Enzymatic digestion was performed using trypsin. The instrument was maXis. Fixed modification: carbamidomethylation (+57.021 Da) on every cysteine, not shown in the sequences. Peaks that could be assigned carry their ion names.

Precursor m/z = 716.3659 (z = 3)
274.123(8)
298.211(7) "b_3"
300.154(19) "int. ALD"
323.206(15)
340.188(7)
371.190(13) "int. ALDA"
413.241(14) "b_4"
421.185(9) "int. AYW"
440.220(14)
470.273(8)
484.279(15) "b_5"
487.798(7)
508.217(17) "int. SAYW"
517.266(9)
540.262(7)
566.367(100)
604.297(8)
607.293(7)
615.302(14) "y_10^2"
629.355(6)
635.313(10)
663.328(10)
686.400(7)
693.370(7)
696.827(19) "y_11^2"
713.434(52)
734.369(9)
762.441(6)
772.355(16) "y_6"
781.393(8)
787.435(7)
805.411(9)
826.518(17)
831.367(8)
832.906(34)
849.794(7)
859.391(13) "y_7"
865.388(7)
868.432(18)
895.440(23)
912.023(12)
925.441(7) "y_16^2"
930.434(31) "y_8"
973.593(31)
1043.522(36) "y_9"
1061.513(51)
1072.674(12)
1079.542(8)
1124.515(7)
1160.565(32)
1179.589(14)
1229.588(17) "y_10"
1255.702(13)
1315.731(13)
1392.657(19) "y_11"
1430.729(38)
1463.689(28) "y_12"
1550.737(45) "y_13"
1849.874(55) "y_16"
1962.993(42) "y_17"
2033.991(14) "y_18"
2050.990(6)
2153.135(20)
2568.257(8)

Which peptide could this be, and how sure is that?
IALDALSAYWIASHTTEER (firm, 99%)

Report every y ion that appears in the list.
y6, y7, y8, y9, y10, y11, y12, y13, y16, y17 and y18.

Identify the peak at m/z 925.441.
The signal at m/z 925.441 is annotated y_16^2: the last 16 residues (DALSAYWIASHTTEER), charge 2+.

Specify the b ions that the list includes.
b3, b4 and b5.

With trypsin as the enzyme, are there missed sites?
Zero missed sites.